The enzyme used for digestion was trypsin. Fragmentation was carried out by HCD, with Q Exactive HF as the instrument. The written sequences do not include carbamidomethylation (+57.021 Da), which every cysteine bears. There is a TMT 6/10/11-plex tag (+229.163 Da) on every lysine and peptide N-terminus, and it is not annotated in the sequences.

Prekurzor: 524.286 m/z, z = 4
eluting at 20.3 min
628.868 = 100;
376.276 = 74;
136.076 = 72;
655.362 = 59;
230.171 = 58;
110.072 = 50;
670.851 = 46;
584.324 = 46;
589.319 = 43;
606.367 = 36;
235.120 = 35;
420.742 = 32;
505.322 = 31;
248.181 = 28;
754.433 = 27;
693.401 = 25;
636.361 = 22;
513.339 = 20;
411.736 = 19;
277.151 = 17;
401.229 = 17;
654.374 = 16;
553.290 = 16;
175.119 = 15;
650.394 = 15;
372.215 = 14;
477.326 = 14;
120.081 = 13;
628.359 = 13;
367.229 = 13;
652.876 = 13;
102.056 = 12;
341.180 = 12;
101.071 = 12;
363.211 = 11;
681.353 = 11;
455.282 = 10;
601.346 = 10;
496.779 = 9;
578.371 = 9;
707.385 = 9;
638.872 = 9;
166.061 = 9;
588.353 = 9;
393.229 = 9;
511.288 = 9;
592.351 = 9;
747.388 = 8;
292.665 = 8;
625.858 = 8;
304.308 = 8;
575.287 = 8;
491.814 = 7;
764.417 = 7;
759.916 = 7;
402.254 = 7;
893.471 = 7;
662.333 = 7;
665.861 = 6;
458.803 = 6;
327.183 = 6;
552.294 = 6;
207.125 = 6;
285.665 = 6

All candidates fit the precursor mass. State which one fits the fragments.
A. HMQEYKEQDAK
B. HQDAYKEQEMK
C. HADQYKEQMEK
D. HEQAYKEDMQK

C fits best.

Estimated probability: 0.99
Ions assigned: 101.07 is imm. Q, 102.06 is imm. E, 110.07 is imm. H, 136.08 is imm. Y, 230.17 is whole tag, 277.15 is b3^2, 341.18 is b4^2, 367.23 is b1, 376.28 is y1, 401.23 is b6^3, 505.32 is y2, 553.29 is b3, 601.35 is b6^2, 625.86 is y6^2, 636.36 is y3, 665.86 is b7^2, 681.35 is b4, 707.39 is y7^2, 747.39 is y4-17, 764.42 is y4, 893.47 is y5